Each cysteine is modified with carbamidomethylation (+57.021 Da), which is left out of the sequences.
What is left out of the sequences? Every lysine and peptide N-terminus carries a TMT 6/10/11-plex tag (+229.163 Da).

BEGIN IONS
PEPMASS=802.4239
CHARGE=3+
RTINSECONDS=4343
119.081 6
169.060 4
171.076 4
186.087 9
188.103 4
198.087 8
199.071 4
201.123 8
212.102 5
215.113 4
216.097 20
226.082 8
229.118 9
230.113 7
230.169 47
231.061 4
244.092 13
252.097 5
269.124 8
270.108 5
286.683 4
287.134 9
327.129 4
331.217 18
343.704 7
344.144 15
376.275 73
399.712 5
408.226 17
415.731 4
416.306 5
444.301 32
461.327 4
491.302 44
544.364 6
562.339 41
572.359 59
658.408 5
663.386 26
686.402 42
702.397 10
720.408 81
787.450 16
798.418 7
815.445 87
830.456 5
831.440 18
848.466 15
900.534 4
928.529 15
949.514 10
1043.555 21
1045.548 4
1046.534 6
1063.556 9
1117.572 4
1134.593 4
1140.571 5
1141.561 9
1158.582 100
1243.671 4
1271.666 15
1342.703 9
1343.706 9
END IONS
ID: TLQNELDDLANTQGTADK, probability 0.99
Precursor mass error: +0.5 ppm
Bond coverage: 17 of 17
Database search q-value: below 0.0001
Protein's organism: Drosophila melanogaster
Precursor neutral mass: 2404.250 Da
Order taken from the database: none
Fragment ions:
* 376.275 = y(1)
* 491.302 = y(2)
* 562.339 = y(3)
* 663.386 = y(4)
* 720.408 = y(5)
* 848.466 = y(6)
* 949.514 = y(7)
* 1063.556 = y(8)
* 1134.593 = y(9)
* 331.217 = b(1)
* 444.301 = b(2)
* 572.359 = b(3)
* 686.402 = b(4)
* 815.445 = b(5)
* 928.529 = b(6)
* 1043.555 = b(7)
* 1158.582 = b(8)
* 1271.666 = b(9)
* 1342.703 = b(10)
* 702.397 = y(5)-H2O
* 830.456 = y(6)-H2O
* 831.440 = y(6)-NH3
* 415.731 = y(6)-H2O^2
* 1045.548 = y(8)-H2O
* 1046.534 = y(8)-NH3
* 1117.572 = y(9)-NH3
* 798.418 = b(5)-NH3
* 1140.571 = b(8)-H2O
* 1141.561 = b(8)-NH3
* 416.306 = a(2)
* 544.364 = a(3)
* 658.408 = a(4)
* 787.450 = a(5)
* 900.534 = a(6)
* 1243.671 = a(9)
* 186.087 = internal AN
* 188.103 = internal NT-CO
* 198.087 = internal NT-H2O
* 201.123 = internal LD-CO
* 212.102 = internal TQ-H2O
* 216.097 = internal NT
* 226.082 = internal NE-H2O
* 229.118 = internal LD
* 230.113 = internal TQ
* 231.061 = internal DD
* 244.092 = internal NE
* 269.124 = internal ANT-H2O
* 287.134 = internal ANT
* 344.144 = internal LDD
* 230.169 = whole tag
* 1343.706 = b(10) iso1

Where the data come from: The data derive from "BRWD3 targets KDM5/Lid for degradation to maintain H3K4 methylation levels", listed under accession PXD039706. Species: Drosophila melanogaster. Recorded for this sample: material: embryos; time: 18-24 h after egg laying; extract: anti-HA immunoprecipitation; mixed conditions: BRWD3-HA IP and Oregon-R control IP, 3 replicates each. Cleaved with trypsin. Tandem mass spectra were obtained on Orbitrap Fusion by means of HCD fragmentation.